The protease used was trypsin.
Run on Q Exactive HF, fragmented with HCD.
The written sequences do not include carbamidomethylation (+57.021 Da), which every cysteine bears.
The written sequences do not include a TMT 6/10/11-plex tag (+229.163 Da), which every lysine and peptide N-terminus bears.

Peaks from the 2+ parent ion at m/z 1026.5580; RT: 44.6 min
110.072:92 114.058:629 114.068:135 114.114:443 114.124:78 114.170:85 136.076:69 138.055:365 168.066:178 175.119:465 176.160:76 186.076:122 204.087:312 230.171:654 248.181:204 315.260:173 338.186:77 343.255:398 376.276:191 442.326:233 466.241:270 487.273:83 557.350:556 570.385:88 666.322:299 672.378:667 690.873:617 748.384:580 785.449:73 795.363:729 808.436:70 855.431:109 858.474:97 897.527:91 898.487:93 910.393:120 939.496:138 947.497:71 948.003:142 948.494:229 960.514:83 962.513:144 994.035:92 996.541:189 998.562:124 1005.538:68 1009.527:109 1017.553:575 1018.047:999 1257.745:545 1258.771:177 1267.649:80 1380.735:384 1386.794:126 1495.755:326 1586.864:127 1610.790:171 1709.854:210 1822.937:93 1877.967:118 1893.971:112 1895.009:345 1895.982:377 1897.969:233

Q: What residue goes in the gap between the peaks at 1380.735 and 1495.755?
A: A difference of 115.020 is observed; it matches aspartate (D), residue mass 115.027.

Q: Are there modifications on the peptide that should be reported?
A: The answer is no.

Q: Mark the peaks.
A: 175.12 is y1 +R, 338.19 is y2 +Y, 466.24 is y3 +Q, 666.32 is y5 +AE, 795.36 is y6 +E, 910.39 is y7 +D, 1267.65 is y8 +K, 1380.74 is y9 +L, 690.87 is y9 2+, 1495.76 is y10 +D, 748.38 is y10 2+, 1610.79 is y11 +D, 1709.85 is y12 +V, 855.43 is y12 2+, 343.26 is b1 +I, 442.33 is b2 +V, 557.35 is b3 +D, 672.38 is b4 +D, 1257.75 is b7 +LKD, 1386.79 is b8 +E, 1586.86 is b10 +AE, 939.50 is b12 2+ +QY, 315.26 is a1, 1017.55 is parent-H2O 2+, 1018.05 is parent-NH3 2+, 136.08 is immonium Y, 230.17 is intact tag

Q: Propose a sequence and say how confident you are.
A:
1. IVDDLKDEAEQYR (prob. 99%)

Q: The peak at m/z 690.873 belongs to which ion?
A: The ion y9 2+ gives the peak at m/z 690.873; it corresponds to the last 9 residues (LKDEAEQYR), charge 2+.